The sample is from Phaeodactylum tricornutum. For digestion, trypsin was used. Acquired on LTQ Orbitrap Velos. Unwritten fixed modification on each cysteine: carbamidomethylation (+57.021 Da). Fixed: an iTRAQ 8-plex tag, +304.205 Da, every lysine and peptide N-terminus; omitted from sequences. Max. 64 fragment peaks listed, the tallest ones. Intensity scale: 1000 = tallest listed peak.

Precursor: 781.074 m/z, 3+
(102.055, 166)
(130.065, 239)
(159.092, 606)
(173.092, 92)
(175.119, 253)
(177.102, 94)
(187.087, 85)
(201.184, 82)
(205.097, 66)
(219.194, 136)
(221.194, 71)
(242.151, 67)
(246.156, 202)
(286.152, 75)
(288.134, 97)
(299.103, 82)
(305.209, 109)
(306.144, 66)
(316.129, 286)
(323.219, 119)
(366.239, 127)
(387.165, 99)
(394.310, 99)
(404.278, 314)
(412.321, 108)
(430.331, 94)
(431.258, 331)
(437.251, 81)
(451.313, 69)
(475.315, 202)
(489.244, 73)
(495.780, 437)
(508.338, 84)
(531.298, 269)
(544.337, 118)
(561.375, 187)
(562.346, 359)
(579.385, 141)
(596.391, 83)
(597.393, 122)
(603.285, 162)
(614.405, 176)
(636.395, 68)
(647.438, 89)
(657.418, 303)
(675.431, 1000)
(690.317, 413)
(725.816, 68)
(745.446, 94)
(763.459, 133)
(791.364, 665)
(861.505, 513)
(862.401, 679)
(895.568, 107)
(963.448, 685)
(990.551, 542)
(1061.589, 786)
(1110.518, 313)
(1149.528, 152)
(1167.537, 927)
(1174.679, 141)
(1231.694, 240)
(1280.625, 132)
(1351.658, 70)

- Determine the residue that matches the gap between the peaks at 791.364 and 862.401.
  A difference of 71.037 is observed; it matches alanine (A), residue mass 71.037.

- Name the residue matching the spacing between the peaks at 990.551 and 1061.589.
  Observed difference: 71.038. Matching residue: alanine (A). Residue mass: 71.037.

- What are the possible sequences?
  1. VASIWEALGFTATSNNEAR: 0.99

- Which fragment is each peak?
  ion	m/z
y1	175.119
y2	246.156
y4	489.244
y5	603.285
y6	690.317
y7	791.364
y8	862.401
y9	963.448
y10	1110.518
y11	1167.537
y12	1280.625
y13	1351.658
b1	404.278
b2	475.315
b3	562.346
b4	675.431
b5	861.505
b6	990.551
b7	1061.589
b8	1174.679
b9	1231.694
y11-H2O	1149.528
b3-H2O	544.337
b4-H2O	657.418
a4	647.438
int. TA	173.092
int. GF-CO	177.102
int. GF	205.097
int. ALG	242.151
int. WE-CO	288.134
int. GFT	306.144
int. WE	316.129
int. WEA	387.165
imm E	102.055
imm W	159.092

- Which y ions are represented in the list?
  y1, y2, y4, y5, y6, y7, y8, y9, y10, y11, y12 and y13.

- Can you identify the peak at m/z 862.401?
  Assignment for m/z 862.401: y8, i.e. the last 8 residues (ATSNNEAR), charge 1+.